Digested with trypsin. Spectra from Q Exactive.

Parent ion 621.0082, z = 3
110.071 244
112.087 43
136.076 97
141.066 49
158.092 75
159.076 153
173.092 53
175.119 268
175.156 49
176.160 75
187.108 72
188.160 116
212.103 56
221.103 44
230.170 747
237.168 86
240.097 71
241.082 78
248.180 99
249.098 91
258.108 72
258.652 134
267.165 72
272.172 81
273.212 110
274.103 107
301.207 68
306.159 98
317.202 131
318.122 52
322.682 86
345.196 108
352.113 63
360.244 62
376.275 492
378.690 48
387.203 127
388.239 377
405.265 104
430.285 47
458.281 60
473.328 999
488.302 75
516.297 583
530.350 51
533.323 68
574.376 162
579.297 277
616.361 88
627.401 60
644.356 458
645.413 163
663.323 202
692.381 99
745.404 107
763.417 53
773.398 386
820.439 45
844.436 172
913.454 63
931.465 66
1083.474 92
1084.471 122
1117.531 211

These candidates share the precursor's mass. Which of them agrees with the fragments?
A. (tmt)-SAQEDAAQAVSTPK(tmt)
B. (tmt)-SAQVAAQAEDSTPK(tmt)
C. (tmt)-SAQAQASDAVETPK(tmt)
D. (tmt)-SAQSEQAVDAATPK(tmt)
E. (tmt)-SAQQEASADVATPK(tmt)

E, that is, (tmt)-SAQQEASADVATPK(tmt). Tally of matched b and y ions: 7 for A, 7 for B, 7 for C, 9 for D and 13 for E.

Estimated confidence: 99%
Peak labels:
| m/z | ion |
|---|---|
| 473.328 | y(2) |
| 230.170 | tag ion |
| 516.297 | b(3) |
| 376.275 | y(1) |
| 644.356 | b(4) |
| 773.398 | b(5) |
| 388.239 | b(2) |
| 1117.531 | b(9) |
| 844.436 | b(6) |
| 645.413 | y(4) |
| 574.376 | y(3) |
| 159.076 | int. AS |
| 317.202 | b(1) |
| 745.404 | a(5) |
| 274.103 | int. SAD |
| 616.361 | a(4) |
| 237.168 | y(2)^2 |
| 488.302 | a(3) |
| 258.108 | int. QE |
| 240.097 | int. QE-18 |
| 931.465 | b(7) |
| 913.454 | b(7)-18 |
| 360.244 | a(2) |
| 627.401 | y(4)-18 |
| 173.092 | int. AT |
| 141.066 | int. AS-18 |